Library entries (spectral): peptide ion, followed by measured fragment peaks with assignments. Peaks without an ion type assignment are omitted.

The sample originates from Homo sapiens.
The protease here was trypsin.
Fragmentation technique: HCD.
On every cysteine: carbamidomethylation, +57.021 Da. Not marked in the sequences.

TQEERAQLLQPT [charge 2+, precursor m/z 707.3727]
101.071	8	imm(Q)
102.055	3	y1-H2O
120.066	8	y1
199.108	6	y2-H2O
217.118	100	y2
230.113	5	b2
242.149	3	int QL
327.166	12	y3-H2O
328.150	3	y3-NH3
345.179	4	y3
422.201	7	b7++
469.737	3	b8-H2O++
470.234	4	b8-NH3++
478.744	9	b8++
843.393	9	b7
928.488	5	a8
956.481	14	b8
1069.564	27	b9
1169.629	29	a10
1197.622	73	b10
Estimated confidence: 98%

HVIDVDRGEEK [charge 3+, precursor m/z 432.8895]
102.055	7	imm(E)
110.072	100	imm(H)
129.102	45	y1-H2O
130.086	30	y1-NH3
147.113	26	y1
201.123	7	int ID-CO
209.140	66	a2
229.117	6	int ID
237.134	49	b2
258.145	17	y2-H2O
276.155	12	y2
332.208	6	b3-H2O
416.712	24	y7++
465.246	15	b4
474.223	8	y8++
511.256	22	b9++
530.766	33	y9++
575.778	13	b10++
580.301	16	y10++
947.440	18	y8
Estimated confidence: 99%

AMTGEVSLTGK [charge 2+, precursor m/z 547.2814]
102.055	15	imm(E)
129.102	82	y1-H2O
130.086	35	y1-NH3
147.113	100	y1
175.090	65	a2
187.107	14	y2-NH3
203.084	27	b2
204.134	29	y2
305.181	20	y3
502.755	20	y10-H2O++
505.298	24	y5
604.367	23	y6
733.407	14	y7
790.429	37	y8
891.475	53	y9
Estimated confidence: 99%

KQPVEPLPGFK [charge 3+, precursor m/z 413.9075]
102.055	25	imm(E)
120.081	18	b2-H2O++
127.087	3	int PG-CO
129.102	20	y1-H2O
130.086	6	y1-NH3
147.113	14	y1
155.081	22	int PG
169.133	8	int PV-CO
183.149	18	int PL-CO
197.128	5	int PV
211.144	6	int PL
224.631	11	y4++
239.150	6	b2-H2O
240.134	10	b2-NH3
257.160	6	b2
294.180	13	y2
302.150	13	int PGF
326.170	13	int PVE
329.700	7	y6++
340.191	4	b6++
351.202	17	y3
354.213	6	b3
430.244	6	y4-H2O
436.258	8	b4-NH3
448.255	100	y4
453.281	20	b4
564.317	6	b5-H2O
565.297	12	b5-NH3
582.324	47	b5
658.392	18	y6
Estimated confidence: 99%